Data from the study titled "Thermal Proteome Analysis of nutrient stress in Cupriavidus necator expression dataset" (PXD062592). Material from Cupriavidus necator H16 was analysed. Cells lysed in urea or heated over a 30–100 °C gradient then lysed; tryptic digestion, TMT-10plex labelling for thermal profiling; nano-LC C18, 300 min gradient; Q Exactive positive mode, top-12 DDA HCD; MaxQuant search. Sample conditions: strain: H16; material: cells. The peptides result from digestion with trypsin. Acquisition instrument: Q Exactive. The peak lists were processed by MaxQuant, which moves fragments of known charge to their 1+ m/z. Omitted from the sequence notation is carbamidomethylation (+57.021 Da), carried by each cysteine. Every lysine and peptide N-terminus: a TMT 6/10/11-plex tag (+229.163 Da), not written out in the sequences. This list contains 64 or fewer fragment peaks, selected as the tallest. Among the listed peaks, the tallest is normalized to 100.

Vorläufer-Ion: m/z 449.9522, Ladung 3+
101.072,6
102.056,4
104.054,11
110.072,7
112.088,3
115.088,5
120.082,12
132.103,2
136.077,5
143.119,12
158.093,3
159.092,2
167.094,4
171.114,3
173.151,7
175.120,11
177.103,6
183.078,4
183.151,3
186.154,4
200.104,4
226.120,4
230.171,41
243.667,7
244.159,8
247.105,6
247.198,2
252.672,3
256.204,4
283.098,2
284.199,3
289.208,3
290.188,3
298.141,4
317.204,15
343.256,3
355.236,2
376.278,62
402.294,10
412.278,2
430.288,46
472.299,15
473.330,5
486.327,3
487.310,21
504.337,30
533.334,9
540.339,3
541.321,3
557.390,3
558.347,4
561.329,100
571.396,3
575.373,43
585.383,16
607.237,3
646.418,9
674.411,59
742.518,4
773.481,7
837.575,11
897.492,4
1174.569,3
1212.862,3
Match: SIMLVAQK
Confidence in the match: 99%
Mods: only the fixed ones
Calculated mass: 1346.8361 Da
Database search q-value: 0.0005
Taxon: Cupriavidus necator
Observed mass: 1346.835 Da
Labelled peaks:
376.278,y1
504.337,y2
252.672,y2^2
575.373,y3
317.204,b1
430.288,b2
561.329,b3
674.411,b4
773.481,b5
486.327,y2-H2O
487.310,y2-NH3
244.159,y2-NH3^2
558.347,y3-NH3
412.278,b2-H2O
289.208,a1
402.294,a2
533.334,a3
646.418,a4
143.119,VA-CO internal
171.114,VA internal
200.104,AQ internal
284.199,LVA internal
101.072,imm(Q)
104.054,imm(M)
230.171,cleaved tag